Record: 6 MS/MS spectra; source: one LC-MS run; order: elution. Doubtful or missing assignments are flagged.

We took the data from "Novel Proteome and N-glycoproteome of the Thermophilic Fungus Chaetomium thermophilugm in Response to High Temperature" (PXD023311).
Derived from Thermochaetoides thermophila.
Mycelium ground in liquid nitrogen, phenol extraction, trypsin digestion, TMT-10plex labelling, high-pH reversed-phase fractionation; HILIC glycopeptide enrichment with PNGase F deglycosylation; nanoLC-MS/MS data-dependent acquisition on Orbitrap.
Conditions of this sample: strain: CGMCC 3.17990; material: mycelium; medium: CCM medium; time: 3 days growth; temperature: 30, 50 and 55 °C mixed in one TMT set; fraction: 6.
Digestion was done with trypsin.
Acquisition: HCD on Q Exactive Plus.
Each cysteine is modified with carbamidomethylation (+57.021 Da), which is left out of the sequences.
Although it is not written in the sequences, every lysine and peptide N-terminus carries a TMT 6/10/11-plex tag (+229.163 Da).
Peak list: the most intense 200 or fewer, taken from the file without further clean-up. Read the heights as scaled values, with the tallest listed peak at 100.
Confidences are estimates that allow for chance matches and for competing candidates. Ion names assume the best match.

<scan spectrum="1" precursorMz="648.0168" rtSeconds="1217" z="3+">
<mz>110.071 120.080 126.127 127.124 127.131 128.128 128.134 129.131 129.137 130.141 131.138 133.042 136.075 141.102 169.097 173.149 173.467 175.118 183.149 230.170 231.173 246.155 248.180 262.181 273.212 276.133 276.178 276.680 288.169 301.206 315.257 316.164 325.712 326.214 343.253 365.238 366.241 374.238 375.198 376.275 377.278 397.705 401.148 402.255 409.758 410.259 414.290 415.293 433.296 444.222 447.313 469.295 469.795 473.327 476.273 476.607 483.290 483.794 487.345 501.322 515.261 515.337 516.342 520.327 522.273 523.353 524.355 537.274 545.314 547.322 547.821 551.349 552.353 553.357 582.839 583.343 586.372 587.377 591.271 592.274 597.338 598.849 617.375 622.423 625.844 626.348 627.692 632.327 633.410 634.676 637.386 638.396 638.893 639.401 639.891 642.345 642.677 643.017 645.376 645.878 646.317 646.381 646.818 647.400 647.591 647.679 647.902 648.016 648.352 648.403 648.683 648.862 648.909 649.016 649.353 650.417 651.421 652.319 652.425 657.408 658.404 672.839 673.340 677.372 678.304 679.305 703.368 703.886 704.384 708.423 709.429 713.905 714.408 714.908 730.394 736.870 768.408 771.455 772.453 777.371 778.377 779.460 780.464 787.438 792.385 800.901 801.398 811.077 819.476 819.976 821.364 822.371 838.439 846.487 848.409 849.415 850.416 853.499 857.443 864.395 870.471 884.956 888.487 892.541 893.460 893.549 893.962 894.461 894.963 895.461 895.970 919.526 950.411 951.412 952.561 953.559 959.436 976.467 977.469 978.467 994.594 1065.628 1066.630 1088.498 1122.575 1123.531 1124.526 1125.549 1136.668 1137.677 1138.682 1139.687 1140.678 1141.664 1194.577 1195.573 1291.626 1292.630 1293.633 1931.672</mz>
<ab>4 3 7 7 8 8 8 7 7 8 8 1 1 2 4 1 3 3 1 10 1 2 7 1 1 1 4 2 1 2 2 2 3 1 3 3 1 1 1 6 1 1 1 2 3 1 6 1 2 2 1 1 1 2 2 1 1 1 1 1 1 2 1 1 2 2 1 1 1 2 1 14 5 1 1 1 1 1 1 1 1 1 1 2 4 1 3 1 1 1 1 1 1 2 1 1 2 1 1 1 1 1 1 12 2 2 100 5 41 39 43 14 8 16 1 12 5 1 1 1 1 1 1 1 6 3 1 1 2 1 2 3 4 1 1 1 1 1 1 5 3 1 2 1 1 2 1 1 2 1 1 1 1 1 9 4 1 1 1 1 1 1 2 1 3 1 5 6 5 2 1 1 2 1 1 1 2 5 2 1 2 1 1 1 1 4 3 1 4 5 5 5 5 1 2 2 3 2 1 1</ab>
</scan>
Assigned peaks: 110.071 (imm(H)); 120.080 (imm(F)); 126.127 (reporter); 127.124 (reporter); 127.131 (reporter); 128.128 (reporter); 128.134 (reporter); 129.131 (reporter); 129.137 (reporter); 130.141 (reporter); 131.138 (reporter); 141.102 (int. PA-CO); 169.097 (int. PA); 175.118 (y1+); 230.170 (cleaved tag); 231.173 (cleaved tag M+1); 246.155 (y2+); 276.133 (int. FQ); 276.178 (b3++); 276.680 (b3++ M+1); 315.257 (a1+); 316.164 (int. PAF); 325.712 (b4++); 326.214 (b4++ M+1); 343.253 (b1+); 374.238 (b5++); 375.198 (y3+); 409.758 (b6++); 410.259 (b6++ M+1); 414.290 (b2+); 415.293 (b2+ M+1); 444.222 (int. PAFQ); 483.290 (b7++); 483.794 (b7++ M+1); 515.261 (int. PAFQA); 523.353 (a3+); 524.355 (a3+ M+1); 547.322 (b8++); 547.821 (b8++ M+1); 551.349 (b3+); 552.353 (b3+ M+1); 553.357 (b3+ M+2); 582.839 (b9++); 583.343 (b9++ M+1); 591.271 (y5+); 592.274 (y5+ M+1); 622.423 (a4+); 646.317 (y12++); 646.818 (y12++ M+1); 647.679 (precursor+++); 648.016 (precursor+++ M+1); 650.417 (b4+); 651.421 (b4+ M+1); 652.425 (b4+ M+2); 678.304 (y6+); 679.305 (y6+ M+1); 777.371 (y7+); 778.377 (y7+ M+1); 848.409 (y8+); 849.415 (y8+ M+1); 850.416 (y8+ M+2); 959.436 (y9-NH3+); 976.467 (y9+); 977.469 (y9+ M+1); 978.467 (y9+ M+2); 1123.531 (y10+); 1124.526 (y10+ M+1); 1194.577 (y11+); 1195.573 (y11+ M+1); 1291.626 (y12+); 1292.630 (y12+ M+1); 1293.633 (y12+ M+2)
Best candidate: LAHVPAFQAVSSEEAR with an M+1 precursor (0.99)
Bond coverage: 14 of 15
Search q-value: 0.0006
Measured neutral mass: 1941.029 Da (M+1 peak)

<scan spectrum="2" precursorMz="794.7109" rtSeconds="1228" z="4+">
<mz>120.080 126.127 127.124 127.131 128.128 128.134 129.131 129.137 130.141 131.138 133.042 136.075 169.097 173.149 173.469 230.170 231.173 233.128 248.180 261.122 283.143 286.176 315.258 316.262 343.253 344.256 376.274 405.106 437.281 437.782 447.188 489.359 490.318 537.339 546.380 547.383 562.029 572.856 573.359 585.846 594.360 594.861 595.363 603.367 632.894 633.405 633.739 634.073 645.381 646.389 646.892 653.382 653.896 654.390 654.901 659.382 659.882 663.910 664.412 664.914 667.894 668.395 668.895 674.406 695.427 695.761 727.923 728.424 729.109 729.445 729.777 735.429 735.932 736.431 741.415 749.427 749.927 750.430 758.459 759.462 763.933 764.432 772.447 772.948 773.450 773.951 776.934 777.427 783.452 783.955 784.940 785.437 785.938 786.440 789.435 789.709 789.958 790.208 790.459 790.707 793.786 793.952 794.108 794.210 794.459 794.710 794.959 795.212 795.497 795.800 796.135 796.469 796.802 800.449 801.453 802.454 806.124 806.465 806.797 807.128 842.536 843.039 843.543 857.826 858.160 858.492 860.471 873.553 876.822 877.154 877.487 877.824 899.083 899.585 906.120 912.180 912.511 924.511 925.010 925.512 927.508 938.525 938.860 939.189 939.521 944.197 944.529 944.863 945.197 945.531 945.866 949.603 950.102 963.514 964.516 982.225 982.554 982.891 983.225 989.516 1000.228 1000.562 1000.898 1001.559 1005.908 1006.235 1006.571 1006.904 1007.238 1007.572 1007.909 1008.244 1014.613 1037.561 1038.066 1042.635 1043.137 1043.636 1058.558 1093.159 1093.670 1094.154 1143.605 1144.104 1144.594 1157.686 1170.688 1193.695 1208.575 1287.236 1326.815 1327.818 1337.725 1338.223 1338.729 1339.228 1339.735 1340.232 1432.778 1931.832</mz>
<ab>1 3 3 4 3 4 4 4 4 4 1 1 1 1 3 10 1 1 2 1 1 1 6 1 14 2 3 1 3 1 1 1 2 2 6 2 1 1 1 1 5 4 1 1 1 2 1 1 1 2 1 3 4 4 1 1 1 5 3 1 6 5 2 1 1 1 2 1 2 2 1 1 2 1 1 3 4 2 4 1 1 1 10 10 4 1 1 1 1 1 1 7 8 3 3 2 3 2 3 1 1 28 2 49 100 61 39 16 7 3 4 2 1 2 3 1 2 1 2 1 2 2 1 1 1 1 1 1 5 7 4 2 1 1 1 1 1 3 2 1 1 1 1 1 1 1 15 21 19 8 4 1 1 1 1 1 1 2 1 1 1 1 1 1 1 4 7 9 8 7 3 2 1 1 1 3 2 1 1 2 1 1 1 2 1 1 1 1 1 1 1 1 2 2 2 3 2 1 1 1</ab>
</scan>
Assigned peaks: 126.127 (reporter); 127.124 (reporter); 127.131 (reporter); 128.128 (reporter); 128.134 (reporter); 129.131 (reporter); 129.137 (reporter); 130.141 (reporter); 131.138 (reporter); 136.075 (imm(Y)); 230.170 (cleaved tag); 231.173 (cleaved tag M+1); 233.128 (int. PY-CO); 261.122 (int. PY); 315.258 (a1+); 316.262 (a1+ M+1); 343.253 (b1+); 344.256 (b1+ M+1); 376.274 (y1+); 447.188 (int. PYAD); 489.359 (y2+); 546.380 (y3+); 547.383 (y3+ M+1); 562.029 (y9+++); 603.367 (b3+); 633.405 (y11+++); 633.739 (y11+++ M+1); 634.073 (y11+++ M+2); 663.910 (y8++); 664.412 (y8++ M+1); 664.914 (y8++ M+2); 674.406 (b4+); 695.427 (y13+++); 695.761 (y13+++ M+1); 729.109 (y14+++); 729.445 (y14+++ M+1); 729.777 (y14+++ M+2); 758.459 (y5+); 759.462 (y5+ M+1); 789.435 (b5+); 789.709 (precursor-H2O++++); 789.958 (precursor-NH3++++); 790.208 (precursor-NH3++++ M+1); 790.459 (precursor-NH3++++ M+2); 790.707 (precursor-NH3++++ M+3); 794.210 (precursor++++); 794.459 (precursor++++ M+1); 794.710 (precursor++++ M+2); 794.959 (precursor++++ M+3); 806.124 (b16+++); 806.465 (b16+++ M+1); 806.797 (b16+++ M+2); 807.128 (b16+++ M+3); 842.536 (y9++); 843.039 (y9++ M+1); 843.543 (y9++ M+2); 857.826 (y18+++); 858.160 (y18+++ M+1); 858.492 (y18+++ M+2); 860.471 (b6+); 876.822 (b18+++); 877.154 (b18+++ M+1); 877.487 (b18+++ M+2); 877.824 (b18+++ M+3); 899.083 (y10++); 899.585 (y10++ M+1); 912.180 (y19+++); 912.511 (y19+++ M+1); 924.511 (b13++); 925.010 (b13++ M+1); 925.512 (b13++ M+2); 944.529 (y20+++); 944.863 (y20+++ M+1); 945.197 (y20+++ M+2); 945.531 (y20+++ M+3); 949.603 (y11++); 950.102 (y11++ M+1); 964.516 (b14-NH3++); 989.516 (b7+); 1042.635 (y13++); 1043.137 (y13++ M+1); 1043.636 (y13++ M+2); 1093.159 (y14++); 1093.670 (y14++ M+1); 1157.686 (y15++); 1326.815 (y8+); 1327.818 (y8+ M+1)
Best candidate: IPYADAETGETIKPNKPN(+0.98)GIK with an M+2 precursor (0.90)
Bond coverage: 16 of 20
Measured neutral mass: 3174.814 Da (M+2 peak)

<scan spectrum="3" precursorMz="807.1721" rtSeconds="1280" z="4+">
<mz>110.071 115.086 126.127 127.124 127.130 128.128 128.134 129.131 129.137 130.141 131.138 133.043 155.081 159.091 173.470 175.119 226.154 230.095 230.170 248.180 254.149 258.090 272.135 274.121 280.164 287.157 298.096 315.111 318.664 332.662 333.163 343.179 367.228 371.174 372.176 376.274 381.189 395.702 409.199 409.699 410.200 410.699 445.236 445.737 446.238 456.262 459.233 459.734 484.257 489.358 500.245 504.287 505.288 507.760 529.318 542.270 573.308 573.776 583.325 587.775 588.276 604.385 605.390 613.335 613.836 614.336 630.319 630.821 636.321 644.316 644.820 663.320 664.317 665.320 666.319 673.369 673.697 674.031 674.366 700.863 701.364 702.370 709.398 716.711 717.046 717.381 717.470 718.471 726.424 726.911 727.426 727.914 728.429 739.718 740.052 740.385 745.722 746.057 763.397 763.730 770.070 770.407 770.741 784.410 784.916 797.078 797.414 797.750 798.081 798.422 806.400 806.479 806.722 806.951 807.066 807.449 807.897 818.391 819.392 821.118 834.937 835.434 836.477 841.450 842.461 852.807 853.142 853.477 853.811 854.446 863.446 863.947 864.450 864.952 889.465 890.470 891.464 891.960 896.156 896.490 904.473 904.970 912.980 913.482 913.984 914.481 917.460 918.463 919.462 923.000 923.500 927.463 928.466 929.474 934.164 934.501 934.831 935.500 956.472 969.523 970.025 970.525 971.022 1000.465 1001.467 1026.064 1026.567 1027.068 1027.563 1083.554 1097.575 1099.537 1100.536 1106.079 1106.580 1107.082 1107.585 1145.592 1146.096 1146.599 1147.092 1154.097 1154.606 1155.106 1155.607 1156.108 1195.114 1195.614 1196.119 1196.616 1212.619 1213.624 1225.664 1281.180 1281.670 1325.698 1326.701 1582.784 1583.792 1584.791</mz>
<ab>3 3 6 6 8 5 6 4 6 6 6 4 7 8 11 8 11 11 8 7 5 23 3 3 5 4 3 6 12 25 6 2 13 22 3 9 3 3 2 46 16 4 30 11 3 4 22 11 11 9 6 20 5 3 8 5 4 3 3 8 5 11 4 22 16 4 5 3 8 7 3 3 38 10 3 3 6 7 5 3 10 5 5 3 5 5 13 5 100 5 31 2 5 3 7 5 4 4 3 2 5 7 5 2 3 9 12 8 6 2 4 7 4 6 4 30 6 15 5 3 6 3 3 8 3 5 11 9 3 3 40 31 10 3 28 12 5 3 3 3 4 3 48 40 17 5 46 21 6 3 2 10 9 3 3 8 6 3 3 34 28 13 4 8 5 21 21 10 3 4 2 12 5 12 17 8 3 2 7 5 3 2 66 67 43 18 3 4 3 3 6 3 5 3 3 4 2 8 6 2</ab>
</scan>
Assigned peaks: 110.071 (imm(H)); 126.127 (reporter); 127.124 (reporter); 127.130 (reporter); 128.128 (reporter); 128.134 (reporter); 129.131 (reporter); 129.137 (reporter); 130.141 (reporter); 131.138 (reporter); 133.043 (imm(C(cam))); 155.081 (int. PG); 175.119 (y1+); 230.095 (int. CP-CO); 230.170 (cleaved tag); 254.149 (int. PGV); 258.090 (int. CP); 272.135 (y2-NH3+); 274.121 (int. CL); 298.096 (int. HC); 315.111 (int. CPG); 332.662 (b3++); 333.163 (b3++ M+1); 367.228 (b1+); 371.174 (int. PCL); 372.176 (int. PCL M+1); 381.189 (b4++); 409.699 (b5++); 410.200 (b5++ M+1); 410.699 (b5++ M+2); 459.233 (b6++); 459.734 (b6++ M+1); 484.257 (int. PCLI); 500.245 (int. DLRD); 504.287 (b2+); 505.288 (b2+ M+1); 507.760 (b7++); 583.325 (int. PCLIV); 587.775 (b8++); 588.276 (b8++ M+1); 613.335 (y10++); 613.836 (y10++ M+1); 614.336 (y10++ M+2); 636.321 (a3+); 644.316 (b9++); 644.820 (b9++ M+1); 664.317 (b3+); 665.320 (b3+ M+1); 666.319 (b3+ M+2); 700.863 (b10++); 701.364 (b10++ M+1); 709.398 (y6-NH3+); 726.424 (y6+); 727.426 (y6+ M+1); 728.429 (y6+ M+2); 770.070 (y20+++); 770.407 (y20+++ M+1); 770.741 (y20+++ M+2); 784.410 (y13++); 784.916 (y13++ M+1); 818.391 (b5+); 819.392 (b5+ M+1); 834.937 (y14++); 835.434 (y14++ M+1); 841.450 (y7+); 842.461 (y7+ M+1); 854.446 (y23+++); 863.446 (y15++); 863.947 (y15++ M+1); 864.450 (y15++ M+2); 864.952 (y15++ M+3); 889.465 (a6+); 890.470 (a6+ M+1); 904.473 (y16-NH3++); 904.970 (y16-NH3++ M+1); 912.980 (y16++); 913.482 (y16++ M+1); 913.984 (y16++ M+2); 914.481 (y16++ M+3); 917.460 (b6+); 918.463 (b6+ M+1); 919.462 (b6+ M+2); 956.472 (y8+); 969.523 (y17++); 970.025 (y17++ M+1); 970.525 (y17++ M+2); 971.022 (y17++ M+3); 1026.064 (y18++); 1026.567 (y18++ M+1); 1027.068 (y18++ M+2); 1027.563 (y18++ M+3); 1097.575 (y19-NH3++); 1106.079 (y19++); 1106.580 (y19++ M+1); 1107.082 (y19++ M+2); 1107.585 (y19++ M+3); 1145.592 (y20-H2O++); 1146.096 (y20-NH3++); 1146.599 (y20-NH3++ M+1); 1147.092 (y20-NH3++ M+2); 1154.606 (y20++); 1155.106 (y20++ M+1); 1155.607 (y20++ M+2); 1156.108 (y20++ M+3); 1225.664 (y10+); 1281.180 (y23++); 1281.670 (y23++ M+1)
Best candidate: HHCPGVPCLIVGTQVDLRDDPQVLNR with an M+1 precursor (0.99)
Bond coverage: 18 of 25
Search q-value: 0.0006
Measured neutral mass: 3224.659 Da (M+1 peak)

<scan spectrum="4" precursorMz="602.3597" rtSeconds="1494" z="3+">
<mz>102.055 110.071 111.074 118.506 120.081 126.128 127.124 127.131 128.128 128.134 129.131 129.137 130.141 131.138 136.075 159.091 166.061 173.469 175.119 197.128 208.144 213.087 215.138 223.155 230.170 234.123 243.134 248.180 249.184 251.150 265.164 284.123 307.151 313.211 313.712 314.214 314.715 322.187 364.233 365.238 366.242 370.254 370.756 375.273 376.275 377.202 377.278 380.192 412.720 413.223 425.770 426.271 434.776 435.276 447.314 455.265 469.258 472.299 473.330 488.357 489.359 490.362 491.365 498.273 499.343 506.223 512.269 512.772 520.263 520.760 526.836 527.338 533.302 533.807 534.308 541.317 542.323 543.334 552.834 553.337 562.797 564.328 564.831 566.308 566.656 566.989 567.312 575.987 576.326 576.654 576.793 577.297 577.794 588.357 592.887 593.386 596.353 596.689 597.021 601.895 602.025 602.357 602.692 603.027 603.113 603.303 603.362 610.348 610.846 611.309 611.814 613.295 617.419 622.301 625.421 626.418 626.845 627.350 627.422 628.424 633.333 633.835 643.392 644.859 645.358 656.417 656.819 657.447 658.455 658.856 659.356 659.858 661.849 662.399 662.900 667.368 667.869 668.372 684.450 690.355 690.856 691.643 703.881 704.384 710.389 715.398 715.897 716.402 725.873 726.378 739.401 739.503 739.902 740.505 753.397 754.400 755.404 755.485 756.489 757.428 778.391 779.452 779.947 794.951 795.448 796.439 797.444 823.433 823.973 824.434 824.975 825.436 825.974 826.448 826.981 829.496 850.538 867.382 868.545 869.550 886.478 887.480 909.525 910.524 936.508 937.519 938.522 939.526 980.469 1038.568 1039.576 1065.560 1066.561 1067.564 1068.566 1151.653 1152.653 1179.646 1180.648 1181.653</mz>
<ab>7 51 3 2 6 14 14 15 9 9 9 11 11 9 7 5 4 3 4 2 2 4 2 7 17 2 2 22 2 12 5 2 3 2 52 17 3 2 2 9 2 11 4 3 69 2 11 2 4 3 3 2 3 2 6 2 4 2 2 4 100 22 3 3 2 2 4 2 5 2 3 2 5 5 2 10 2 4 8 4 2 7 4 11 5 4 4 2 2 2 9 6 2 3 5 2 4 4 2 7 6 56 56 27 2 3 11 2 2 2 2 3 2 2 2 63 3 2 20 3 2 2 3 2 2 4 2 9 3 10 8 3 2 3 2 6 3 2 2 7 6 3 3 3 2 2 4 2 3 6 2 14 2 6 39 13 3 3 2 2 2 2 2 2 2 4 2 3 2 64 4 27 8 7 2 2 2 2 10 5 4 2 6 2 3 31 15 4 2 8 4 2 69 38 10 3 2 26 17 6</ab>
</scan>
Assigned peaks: 102.055 (imm(E)); 110.071 (imm(H)); 111.074 (imm(H) M+1); 126.128 (reporter); 127.124 (reporter); 127.131 (reporter); 128.128 (reporter); 128.134 (reporter); 129.131 (reporter); 129.137 (reporter); 130.141 (reporter); 131.138 (reporter); 213.087 (int. PD); 215.138 (int. IE-CO); 223.155 (int. IH-CO); 230.170 (cleaved tag); 243.134 (int. IE); 251.150 (int. IH); 284.123 (int. PDA); 313.712 (y3++); 314.214 (y3++ M+1); 314.715 (y3++ M+2); 364.233 (int. IHL); 370.254 (y4++); 370.756 (y4++ M+1); 376.275 (y1+); 377.278 (y1+ M+1); 380.192 (int. EIH); 425.770 (y5-H2O++); 426.271 (y5-H2O++ M+1); 434.776 (y5++); 435.276 (y5++ M+1); 489.359 (y2+); 490.362 (y2+ M+1); 491.365 (y2+ M+2); 526.836 (y7++); 527.338 (y7++ M+1); 541.317 (b3+); 542.323 (b3+ M+1); 596.353 (precursor-H2O+++); 596.689 (precursor-H2O+++ M+1); 597.021 (precursor-H2O+++ M+2); 602.357 (precursor+++); 602.692 (precursor+++ M+1); 603.027 (precursor+++ M+2); 603.362 (precursor+++ M+3); 626.418 (y3+); 627.422 (y3+ M+1); 628.424 (y3+ M+2); 658.856 (b10++); 659.356 (b10++ M+1); 659.858 (b10++ M+2); 715.398 (b11++); 715.897 (b11++ M+1); 716.402 (b11++ M+2); 739.503 (y4+); 740.505 (y4+ M+1); 753.397 (b5+); 754.400 (b5+ M+1); 755.404 (b5+ M+2); 796.439 (a6+); 797.444 (a6+ M+1); 824.434 (b6+); 825.436 (b6+ M+1); 850.538 (y5-H2O+); 868.545 (y5+); 869.550 (y5+ M+1); 909.525 (a7+); 910.524 (a7+ M+1); 937.519 (b7+); 938.522 (b7+ M+1); 939.526 (b7+ M+2); 1038.568 (a8+); 1039.576 (a8+ M+1); 1066.561 (b8+); 1067.564 (b8+ M+1); 1068.566 (b8+ M+2); 1151.653 (a9+); 1152.653 (a9+ M+1); 1179.646 (b9+); 1180.648 (b9+ M+1); 1181.653 (b9+ M+2)
Best candidate: Q(-17.03)ISPDAIEIHLK (0.40)
Measured neutral mass: 1804.057 Da

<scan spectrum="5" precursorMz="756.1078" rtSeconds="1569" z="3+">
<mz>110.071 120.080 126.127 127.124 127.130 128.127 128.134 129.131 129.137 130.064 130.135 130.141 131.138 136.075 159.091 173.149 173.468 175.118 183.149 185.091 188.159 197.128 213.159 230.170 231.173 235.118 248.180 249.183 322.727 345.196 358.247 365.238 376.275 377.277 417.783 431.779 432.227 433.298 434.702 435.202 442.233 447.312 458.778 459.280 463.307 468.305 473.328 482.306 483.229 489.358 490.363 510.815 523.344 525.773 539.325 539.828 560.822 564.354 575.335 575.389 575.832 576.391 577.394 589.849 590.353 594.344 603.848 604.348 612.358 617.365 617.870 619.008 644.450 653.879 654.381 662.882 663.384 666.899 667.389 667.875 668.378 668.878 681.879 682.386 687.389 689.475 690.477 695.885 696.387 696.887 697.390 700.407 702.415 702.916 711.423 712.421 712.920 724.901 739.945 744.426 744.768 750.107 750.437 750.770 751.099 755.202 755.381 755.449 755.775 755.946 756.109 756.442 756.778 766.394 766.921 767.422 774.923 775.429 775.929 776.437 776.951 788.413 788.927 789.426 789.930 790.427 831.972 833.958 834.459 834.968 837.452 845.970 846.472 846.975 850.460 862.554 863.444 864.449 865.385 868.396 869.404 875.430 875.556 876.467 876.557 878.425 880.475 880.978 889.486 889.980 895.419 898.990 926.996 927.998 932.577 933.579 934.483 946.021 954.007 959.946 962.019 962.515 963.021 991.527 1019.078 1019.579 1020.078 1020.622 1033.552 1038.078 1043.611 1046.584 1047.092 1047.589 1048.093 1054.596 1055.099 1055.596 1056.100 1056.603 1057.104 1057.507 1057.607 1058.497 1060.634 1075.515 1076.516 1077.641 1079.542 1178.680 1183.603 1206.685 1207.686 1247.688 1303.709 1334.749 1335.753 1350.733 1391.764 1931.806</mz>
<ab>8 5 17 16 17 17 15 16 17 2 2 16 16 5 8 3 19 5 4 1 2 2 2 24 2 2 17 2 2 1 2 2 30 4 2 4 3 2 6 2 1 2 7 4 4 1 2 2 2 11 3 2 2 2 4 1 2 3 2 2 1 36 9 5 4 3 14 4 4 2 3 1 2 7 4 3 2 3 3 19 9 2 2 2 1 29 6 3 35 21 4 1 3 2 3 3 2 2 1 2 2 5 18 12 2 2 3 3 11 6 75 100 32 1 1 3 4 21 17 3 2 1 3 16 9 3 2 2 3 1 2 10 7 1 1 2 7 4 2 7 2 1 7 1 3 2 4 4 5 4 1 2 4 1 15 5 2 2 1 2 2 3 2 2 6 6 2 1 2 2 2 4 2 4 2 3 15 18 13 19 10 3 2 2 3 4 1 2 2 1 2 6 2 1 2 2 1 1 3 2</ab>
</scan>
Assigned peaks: none made
Best candidate: unassigned
Measured neutral mass: 2265.302 Da

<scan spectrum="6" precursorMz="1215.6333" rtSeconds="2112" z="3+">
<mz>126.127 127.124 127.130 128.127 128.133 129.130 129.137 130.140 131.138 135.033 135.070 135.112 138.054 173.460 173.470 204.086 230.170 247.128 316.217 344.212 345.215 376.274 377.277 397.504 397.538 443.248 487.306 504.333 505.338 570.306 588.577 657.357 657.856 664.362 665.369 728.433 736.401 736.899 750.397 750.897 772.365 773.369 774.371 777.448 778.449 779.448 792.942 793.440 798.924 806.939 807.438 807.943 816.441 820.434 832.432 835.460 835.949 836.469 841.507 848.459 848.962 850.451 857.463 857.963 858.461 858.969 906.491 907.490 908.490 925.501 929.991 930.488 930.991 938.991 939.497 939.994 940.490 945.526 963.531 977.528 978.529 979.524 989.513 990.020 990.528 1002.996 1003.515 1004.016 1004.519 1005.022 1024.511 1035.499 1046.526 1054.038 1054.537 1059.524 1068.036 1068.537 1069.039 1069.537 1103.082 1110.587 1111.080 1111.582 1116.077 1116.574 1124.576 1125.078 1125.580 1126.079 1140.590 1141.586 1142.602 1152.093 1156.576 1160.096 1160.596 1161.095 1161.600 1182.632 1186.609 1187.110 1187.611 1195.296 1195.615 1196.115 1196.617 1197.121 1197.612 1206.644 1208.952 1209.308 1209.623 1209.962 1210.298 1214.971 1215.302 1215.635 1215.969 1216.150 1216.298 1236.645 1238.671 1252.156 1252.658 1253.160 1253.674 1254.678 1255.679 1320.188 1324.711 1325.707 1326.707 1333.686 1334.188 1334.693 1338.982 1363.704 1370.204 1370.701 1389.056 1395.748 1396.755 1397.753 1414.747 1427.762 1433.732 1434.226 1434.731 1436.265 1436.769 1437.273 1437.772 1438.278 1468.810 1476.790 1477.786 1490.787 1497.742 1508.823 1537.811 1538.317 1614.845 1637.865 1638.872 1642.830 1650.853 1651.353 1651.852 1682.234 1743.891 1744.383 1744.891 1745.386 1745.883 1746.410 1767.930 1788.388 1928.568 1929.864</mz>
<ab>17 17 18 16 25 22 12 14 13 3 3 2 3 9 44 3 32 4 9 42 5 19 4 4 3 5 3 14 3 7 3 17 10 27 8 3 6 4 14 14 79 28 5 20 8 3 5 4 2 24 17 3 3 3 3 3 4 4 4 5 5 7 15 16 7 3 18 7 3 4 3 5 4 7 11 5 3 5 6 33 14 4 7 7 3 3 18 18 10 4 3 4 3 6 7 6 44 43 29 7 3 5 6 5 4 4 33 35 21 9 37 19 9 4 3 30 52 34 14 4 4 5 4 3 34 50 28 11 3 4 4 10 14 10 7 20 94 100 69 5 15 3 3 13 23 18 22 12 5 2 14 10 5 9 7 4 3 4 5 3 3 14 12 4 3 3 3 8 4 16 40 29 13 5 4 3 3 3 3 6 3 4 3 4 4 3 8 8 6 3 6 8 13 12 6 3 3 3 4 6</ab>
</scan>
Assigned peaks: 126.127 (reporter); 127.124 (reporter); 127.130 (reporter); 128.127 (reporter); 128.133 (reporter); 129.130 (reporter); 129.137 (reporter); 130.140 (reporter); 131.138 (reporter); 230.170 (cleaved tag); 316.217 (a1+); 344.212 (b1+); 345.215 (b1+ M+1); 376.274 (y1+); 377.277 (y1+ M+1); 487.306 (y2-NH3+); 504.333 (y2+); 505.338 (y2+ M+1); 570.306 (b3+); 657.357 (b8++); 657.856 (b8++ M+1); 664.362 (y3+); 665.369 (y3+ M+1); 750.397 (b9++); 750.897 (b9++ M+1); 772.365 (b5+); 773.369 (b5+ M+1); 774.371 (b5+ M+2); 777.448 (y4+); 778.449 (y4+ M+1); 779.448 (y4+ M+2); 806.939 (b10++); 807.438 (b10++ M+1); 807.943 (b10++ M+2); 841.507 (int. PSKWL); 848.459 (b11-H2O++); 848.962 (b11-H2O++ M+1); 857.463 (b11++); 857.963 (b11++ M+1); 858.461 (b11++ M+2); 858.969 (b11++ M+3); 906.491 (y5+); 907.490 (y5+ M+1); 908.490 (y5+ M+2); 929.991 (b12-H2O++); 930.488 (b12-NH3++); 930.991 (b12-NH3++ M+1); 938.991 (b12++); 939.497 (b12++ M+1); 939.994 (b12++ M+2); 940.490 (b12++ M+3); 977.528 (y6+); 978.529 (y6+ M+1); 979.524 (y6+ M+2); 1003.515 (b13++); 1004.016 (b13++ M+1); 1004.519 (b13++ M+2); 1005.022 (b13++ M+3); 1059.524 (b14-NH3++); 1068.036 (b14++); 1068.537 (b14++ M+1); 1069.039 (b14++ M+2); 1069.537 (b14++ M+3); 1124.576 (b15++); 1125.078 (b15++ M+1); 1125.580 (b15++ M+2); 1126.079 (b15++ M+3); 1140.590 (y7+); 1141.586 (y7+ M+1); 1160.096 (b16++); 1160.596 (b16++ M+1); 1161.095 (b16++ M+2); 1161.600 (b16++ M+3); 1186.609 (b17-H2O++); 1187.110 (b17-H2O++ M+1); 1187.611 (b17-H2O++ M+2); 1195.615 (b17++); 1196.115 (b17++ M+1); 1196.617 (b17++ M+2); 1197.121 (b17++ M+3); 1214.971 (precursor+++); 1215.302 (precursor+++ M+1); 1215.635 (precursor+++ M+2); 1215.969 (precursor+++ M+3); 1236.645 (y8-NH3+); 1252.156 (b18++); 1252.658 (b18++ M+1); 1253.160 (b18++ M+2); 1324.711 (y9+); 1325.707 (y9+ M+1); 1326.707 (y9+ M+2); 1333.686 (b19++); 1334.188 (b19++ M+1); 1334.693 (b19++ M+2); 1395.748 (y10+); 1396.755 (y10+ M+1); 1397.753 (y10+ M+2); 1427.762 (y20-NH3++); 1433.732 (b21++); 1434.226 (b21++ M+1); 1434.731 (b21++ M+2); 1436.265 (y20++); 1436.769 (y20++ M+1); 1437.273 (y20++ M+2); 1437.772 (y20++ M+3); 1508.823 (y11+); 1637.865 (y12+); 1638.872 (y12+ M+1)
Best candidate: NPESDPSKWLTYEELAALYAELCQK with an M+2 precursor (0.99)
Bond coverage: 20 of 24
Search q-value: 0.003
Measured neutral mass: 3643.878 Da (M+2 peak)